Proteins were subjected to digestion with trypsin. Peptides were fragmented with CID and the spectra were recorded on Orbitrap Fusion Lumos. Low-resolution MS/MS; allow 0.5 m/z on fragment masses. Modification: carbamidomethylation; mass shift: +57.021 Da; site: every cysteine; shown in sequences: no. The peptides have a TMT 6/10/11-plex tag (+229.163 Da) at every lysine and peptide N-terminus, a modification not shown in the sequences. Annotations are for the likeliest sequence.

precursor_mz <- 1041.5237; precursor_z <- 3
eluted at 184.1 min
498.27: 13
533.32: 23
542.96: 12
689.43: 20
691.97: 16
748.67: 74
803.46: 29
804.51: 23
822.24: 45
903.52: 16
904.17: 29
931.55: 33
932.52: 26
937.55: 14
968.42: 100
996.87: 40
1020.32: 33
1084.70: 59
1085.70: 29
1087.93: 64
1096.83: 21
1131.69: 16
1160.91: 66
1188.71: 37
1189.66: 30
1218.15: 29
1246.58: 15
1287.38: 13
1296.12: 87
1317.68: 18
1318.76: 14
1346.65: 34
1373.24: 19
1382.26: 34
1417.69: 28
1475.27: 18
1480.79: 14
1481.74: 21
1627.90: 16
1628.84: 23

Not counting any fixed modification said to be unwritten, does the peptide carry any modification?
No, none to report.

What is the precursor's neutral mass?
Mass (neutral) 3121.549 Da, computed as (m/z − 1.00728) × 3.

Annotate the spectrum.
ion	m/z
b2	498.27
y5	533.32
b8++	542.96
y7	689.43
b11++	691.97
b12++	748.67
y8	803.46
b13++	822.24
b14++	903.52
y9	931.55
b7	937.55
b15++	968.42
b16++	996.87
y19++	1020.32
b8	1084.70
b8 isotope	1085.70
b18++	1096.83
y11	1131.69
b19++	1160.91
y12	1188.71
y12 isotope	1189.66
b21++	1246.58
b22++	1296.12
y13	1317.68
y13 isotope	1318.76
b23++	1346.65
b25++	1417.69
y14	1480.79
y15	1627.90

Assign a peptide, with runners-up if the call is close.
{"MHPALSAFPSNIFYEGSLQNGVTAADR": "near certain, 99%"}

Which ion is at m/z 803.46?
At m/z 803.46: y8, corresponding to the last 8 residues (NGVTAADR), charge 1+.

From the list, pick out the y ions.
y5, y7, y8, y9, y11, y12, y13, y14, y15 and y19.

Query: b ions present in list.
b2, b7, b8, b11, b12, b13, b14, b15, b16, b18, b19, b21, b22, b23 and b25.